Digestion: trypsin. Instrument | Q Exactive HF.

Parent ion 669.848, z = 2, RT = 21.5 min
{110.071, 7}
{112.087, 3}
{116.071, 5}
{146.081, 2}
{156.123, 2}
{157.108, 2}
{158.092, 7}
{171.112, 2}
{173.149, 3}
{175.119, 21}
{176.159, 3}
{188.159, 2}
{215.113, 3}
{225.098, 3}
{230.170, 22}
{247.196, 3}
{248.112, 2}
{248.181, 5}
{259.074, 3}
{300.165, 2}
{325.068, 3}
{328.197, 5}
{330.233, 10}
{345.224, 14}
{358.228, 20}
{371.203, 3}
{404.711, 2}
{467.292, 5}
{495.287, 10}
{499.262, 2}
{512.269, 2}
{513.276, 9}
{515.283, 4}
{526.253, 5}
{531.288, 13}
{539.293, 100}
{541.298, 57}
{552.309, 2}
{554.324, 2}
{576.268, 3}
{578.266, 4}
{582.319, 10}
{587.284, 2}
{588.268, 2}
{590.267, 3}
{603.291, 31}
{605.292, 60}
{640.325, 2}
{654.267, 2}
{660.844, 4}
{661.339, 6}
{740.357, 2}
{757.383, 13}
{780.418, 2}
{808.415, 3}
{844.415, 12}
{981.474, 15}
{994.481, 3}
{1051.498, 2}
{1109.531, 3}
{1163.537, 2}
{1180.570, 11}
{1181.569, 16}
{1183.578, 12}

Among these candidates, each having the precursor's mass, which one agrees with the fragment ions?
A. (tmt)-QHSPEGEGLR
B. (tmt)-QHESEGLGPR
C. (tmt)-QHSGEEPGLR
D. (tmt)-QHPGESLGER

(A)
The number of matched b and y ions is 14 for A, 5 for B, 11 for C and 5 for D.

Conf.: near certain, 99%
Ion assignments: 110.071: immonium H | 112.087: immonium R-17 | 157.108: y1-18 | 158.092: y1-17 | 175.119: y1 | 230.170: tag ion | 328.197: y3-17 | 330.233: a1 | 345.224: y3 | 358.228: b1 | 404.711: b5^2+ | 467.292: a2 | 495.287: b2 | 513.276: y5-18 | 526.253: b8^2+ | 531.288: y5 | 554.324: a3 | 582.319: b3 | 660.844: prec-18^2+ | 661.339: prec-17^2+ | 740.357: y7-17 | 757.383: y7 | 780.418: a5 | 808.415: b5 | 844.415: y8 | 981.474: y9 | 994.481: b7 | 1051.498: b8